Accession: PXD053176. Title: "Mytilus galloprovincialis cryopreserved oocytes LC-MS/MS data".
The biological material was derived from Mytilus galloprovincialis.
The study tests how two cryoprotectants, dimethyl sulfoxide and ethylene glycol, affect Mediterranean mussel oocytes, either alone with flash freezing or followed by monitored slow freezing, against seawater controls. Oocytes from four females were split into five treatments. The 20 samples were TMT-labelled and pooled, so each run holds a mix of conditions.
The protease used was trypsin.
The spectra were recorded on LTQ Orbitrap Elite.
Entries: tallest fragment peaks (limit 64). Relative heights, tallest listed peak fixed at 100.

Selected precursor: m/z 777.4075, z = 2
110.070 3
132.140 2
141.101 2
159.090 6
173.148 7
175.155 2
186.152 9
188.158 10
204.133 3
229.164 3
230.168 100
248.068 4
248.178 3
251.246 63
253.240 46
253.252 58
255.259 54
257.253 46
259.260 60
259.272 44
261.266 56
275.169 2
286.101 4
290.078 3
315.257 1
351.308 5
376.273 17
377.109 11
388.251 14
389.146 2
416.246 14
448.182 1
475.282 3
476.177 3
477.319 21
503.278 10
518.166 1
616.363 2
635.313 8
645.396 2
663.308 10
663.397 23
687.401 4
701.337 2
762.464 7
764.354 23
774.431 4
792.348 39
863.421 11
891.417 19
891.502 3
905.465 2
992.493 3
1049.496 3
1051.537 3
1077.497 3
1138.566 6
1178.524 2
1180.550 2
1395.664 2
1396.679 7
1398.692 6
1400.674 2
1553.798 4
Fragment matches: y1 +K(+229.16) = 376.27, y2 +T = 477.32, y3 +W = 663.40, y4 +V = 762.46, y5 +E = 891.50, y6 +C(+57.02) = 1051.54, y7 +S = 1138.57, b1 +(+229.16)-W = 416.25, b2 +S = 503.28, b3 +C(+57.02) = 663.31, b4 +E = 792.35, b5 +V = 891.42, b6 +W = 1077.50, a1 = 388.25, a2 = 475.28, a3 = 635.31, a4 = 764.35, a5 = 863.42, a6 = 1049.50, parent = 1553.80, int(SC(+57.02)E) = 377.11, int(C(+57.02)EV) = 389.15, int(SC(+57.02)EV) = 476.18, W immonium = 159.09, intact tag = 230.17
Putative IDs:
1. (+229.16)-WSC(+57.02)EVWTK(+229.16) (99%)
Molecular formula: C66[13C]8H110N14[15N]2O18S
Precursor mass error: -7.0 ppm
Bond coverage: 7 of 7
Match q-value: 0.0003
Protein's organism: Mytilus galloprovincialis
Precursor neutral mass: 1552.800 Da
Residues whose order the peaks leave open: none